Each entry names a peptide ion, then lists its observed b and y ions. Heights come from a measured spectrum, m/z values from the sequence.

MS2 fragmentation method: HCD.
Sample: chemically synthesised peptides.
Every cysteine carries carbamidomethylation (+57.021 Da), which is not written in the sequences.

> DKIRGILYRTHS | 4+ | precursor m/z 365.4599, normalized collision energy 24
(106.050,16) "y1"
(243.109,1) "y2"
(244.129,3) "b2"
(257.161,2) "b4^2+"
(342.214,3) "b6^2+"
(344.156,1) "y3"
(368.209,9) "y9^3+"
(372.561,1) "b9^3+"
(388.706,4) "y6^2+"
(398.756,3) "b7^2+"
(405.903,100) "y10^3+"
(406.244,62) "b10^3+"
(445.248,1) "y7^2+"
(448.602,18) "y11^3+"
(451.930,45) "b11^3+"
(473.759,3) "y8^2+"
(608.862,2) "b10^2+"
(663.321,1) "y5"
(683.420,1) "b6"
(776.405,1) "y6"

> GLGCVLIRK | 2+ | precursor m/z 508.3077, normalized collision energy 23
(147.113,9) "y1"
(171.113,20) "b2"
(228.134,7) "b3"
(303.214,18) "y2"
(388.165,12) "b4"
(394.744,17) "y6^2+"
(416.298,18) "y3"
(423.255,100) "y7^2+"
(435.255,7) "b8^2+"
(479.797,15) "y8^2+"
(487.233,10) "b5"
(529.382,43) "y4"
(600.317,8) "b6"
(628.450,34) "y5"
(713.401,6) "b7"
(788.481,11) "y6"
(845.503,58) "y7"
(869.503,10) "b8"

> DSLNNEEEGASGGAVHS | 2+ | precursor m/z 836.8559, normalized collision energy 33
(203.066,21) "b2"
(243.109,100) "y2"
(316.150,11) "b3"
(342.177,27) "y3"
(343.167,2) "y8^2+"
(413.214,8) "y4"
(430.193,11) "b4"
(470.236,16) "y5"
(544.236,8) "b5"
(614.289,58) "y7"
(673.279,14) "b6"
(685.326,18) "y8"
(742.348,79) "y9"
(802.321,2) "b7"
(871.390,43) "y10"
(1000.433,46) "y11"
(1129.476,21) "y12"
(1243.519,21) "y13"
(1357.562,8) "y14"

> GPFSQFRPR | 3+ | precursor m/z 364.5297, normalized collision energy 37
(155.081,43) "b2"
(175.119,79) "y1"
(214.640,4) "y3^2+"
(272.172,78) "y2"
(288.174,9) "y4^2+"
(352.204,17) "y5^2+"
(395.720,91) "y6^2+"
(428.273,4) "y3"
(469.254,100) "y7^2+"
(575.341,12) "y4"
(703.400,9) "y5"
(790.432,11) "y6"

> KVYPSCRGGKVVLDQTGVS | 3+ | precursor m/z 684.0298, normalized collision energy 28
(106.050,13) "y1"
(205.118,26) "y2"
(228.171,17) "b2"
(262.140,5) "y3"
(363.187,12) "y4"
(391.234,24) "b3"
(491.246,5) "y5"
(567.298,12) "b10^2+"
(616.832,15) "b11^2+"
(666.366,21) "b12^2+"
(719.357,11) "y7"
(722.908,20) "b13^2+"
(780.422,36) "b14^2+"
(781.901,13) "y15^2+"
(830.428,24) "y16^2+"
(844.451,39) "b15^2+"
(894.975,33) "b16^2+"
(911.959,41) "y17^2+"
(923.486,100) "b17^2+"
(961.494,14) "y18^2+"
(973.020,15) "b18^2+"

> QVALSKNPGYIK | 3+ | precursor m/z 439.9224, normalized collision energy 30
(147.113,32) "y1"
(228.134,6) "b2"
(260.197,16) "y2"
(289.171,38) "y5^2+"
(299.171,3) "b3"
(314.195,1) "b6^2+"
(346.192,2) "y6^2+"
(410.240,9) "y7^2+"
(412.255,1) "b4"
(423.260,9) "y3"
(453.756,30) "y8^2+"
(480.282,21) "y4"
(510.298,16) "y9^2+"
(545.816,26) "y10^2+"
(577.334,100) "y5"
(586.327,1) "b11^2+"
(595.351,3) "y11^2+"
(627.382,2) "b6"
(691.377,32) "y6"
(819.472,6) "y7"
(906.504,16) "y8"
(1019.588,1) "y9"
(1090.625,1) "y10"

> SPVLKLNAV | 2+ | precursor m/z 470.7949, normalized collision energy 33
(118.086,38) "y1"
(185.092,75) "b2"
(189.123,24) "y2"
(284.160,44) "b3"
(303.166,6) "y3"
(376.737,1) "b7^2+"
(378.753,1) "y7^2+"
(397.245,21) "b4"
(412.255,2) "b8^2+"
(416.250,9) "y4"
(427.279,68) "y8^2+"
(525.340,6) "b5"
(544.345,50) "y5"
(638.424,12) "b6"
(657.429,100) "y6"
(752.466,11) "b7"
(756.498,55) "y7"
(823.504,12) "b8"
(853.551,5) "y8"

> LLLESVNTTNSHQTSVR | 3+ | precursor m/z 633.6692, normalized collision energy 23
(175.119,2) "y1"
(227.175,44) "b2"
(340.259,9) "b3"
(361.219,1) "y3"
(407.712,1) "y7^2+"
(462.267,2) "y4"
(464.733,1) "y8^2+"
(469.302,5) "b4"
(515.257,3) "y9^2+"
(556.334,1) "b5"
(565.781,3) "y10^2+"
(590.326,2) "y5"
(622.803,17) "y11^2+"
(655.403,2) "b6"
(672.337,12) "y12^2+"
(715.853,45) "y13^2+"
(727.385,1) "y6"
(780.374,52) "y14^2+"
(814.417,1) "y7"
(836.916,100) "y15^2+"
(893.458,8) "y16^2+"
(928.460,2) "y8"
(1029.507,1) "y9"
(1130.555,1) "y10"
(1244.598,1) "y11"

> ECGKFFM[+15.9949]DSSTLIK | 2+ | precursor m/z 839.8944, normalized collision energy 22
(147.113,34) "y1"
(260.197,39) "y2"
(290.081,27) "b2"
(347.102,7) "b3"
(373.281,9) "y3"
(474.329,6) "y4"
(475.197,23) "b4"
(561.361,7) "y5"
(622.265,33) "b5"
(648.393,46) "y6"
(653.758,10) "b11^2+"
(666.847,16) "y11^2+"
(695.358,57) "y12^2+"
(710.300,30) "b12^2+"
(763.420,17) "y7"
(766.842,19) "b13^2+"
(769.334,17) "b6"
(775.373,100) "y13^2+"
(910.455,22) "y8"
(916.369,10) "b7"
(1031.396,31) "b8"
(1057.523,55) "y9"
(1204.592,97) "y10"
(1306.508,7) "b11"
(1389.708,19) "y12"
(1419.592,22) "b12"
(1532.676,21) "b13"

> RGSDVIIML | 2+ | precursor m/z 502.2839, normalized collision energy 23
(132.102,19) "y1"
(263.142,40) "y2"
(314.674,5) "b6^2+"
(371.216,18) "b7^2+"
(376.226,4) "y3"
(436.737,5) "b8^2+"
(515.257,6) "b5"
(628.341,46) "b6"
(741.425,100) "b7"
(872.466,26) "b8"